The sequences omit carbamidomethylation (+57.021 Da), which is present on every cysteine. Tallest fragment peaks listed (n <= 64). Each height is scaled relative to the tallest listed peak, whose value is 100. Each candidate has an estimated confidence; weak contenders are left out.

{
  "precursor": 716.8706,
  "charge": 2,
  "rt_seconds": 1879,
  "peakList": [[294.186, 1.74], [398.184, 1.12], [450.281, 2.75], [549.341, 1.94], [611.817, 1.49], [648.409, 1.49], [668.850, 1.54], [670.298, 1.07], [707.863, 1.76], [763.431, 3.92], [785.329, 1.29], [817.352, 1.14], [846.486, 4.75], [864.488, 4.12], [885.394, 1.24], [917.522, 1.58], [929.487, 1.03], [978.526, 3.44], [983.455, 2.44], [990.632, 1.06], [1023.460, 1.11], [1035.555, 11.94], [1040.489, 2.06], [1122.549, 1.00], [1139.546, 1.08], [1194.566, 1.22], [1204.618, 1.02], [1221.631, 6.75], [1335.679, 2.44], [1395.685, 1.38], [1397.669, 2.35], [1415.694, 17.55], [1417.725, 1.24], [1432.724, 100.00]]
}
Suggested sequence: PNWGNTDVVGVFK
Assignment confidence: 0.99
PTMs: none; Chemical formula: C66H97N17O19; Calculated mass: 1431.7147 Da; Error: +8.4 ppm; Cleavages seen: 11 of 12; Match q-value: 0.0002; Protein: fructokinase (AM587_10015430, W2K2V3); Taxon: Phytophthora nicotianae; Residues whose order the peaks leave open: F12-K13
Labelled peaks: 294.186 is y2; 398.184 is b3; 549.341 is y5; 648.409 is y6; 670.298 is b6; 707.863 is precursor-H2O 2+; 763.431 is y7; 785.329 is b7; 846.486 is y8-H2O; 864.488 is y8; 978.526 is y9; 983.455 is b9; 1023.460 is b10-NH3; 1035.555 is y10; 1040.489 is b10; 1139.546 is b11; 1204.618 is y11-NH3; 1221.631 is y11; 1335.679 is y12; 1432.724 is precursor

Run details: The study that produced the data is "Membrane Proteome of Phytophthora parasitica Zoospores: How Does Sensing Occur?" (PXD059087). Origin (species): Phytophthora nicotianae. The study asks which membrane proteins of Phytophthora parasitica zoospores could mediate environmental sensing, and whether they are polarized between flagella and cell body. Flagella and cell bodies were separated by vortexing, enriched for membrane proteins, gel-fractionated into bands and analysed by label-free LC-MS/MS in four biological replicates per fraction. Recorded for this sample: material: zoospore flagella membrane fraction; time: zoospore stage; medium: V8 liquid medium, then 2% water agar for 7 days, zoospores released in water; extract: membrane-enriched (Mem-PER), SDS-PAGE gel band in-gel tryptic digest. Digestion was done with trypsin. Analysis was carried out on timsTOF Pro.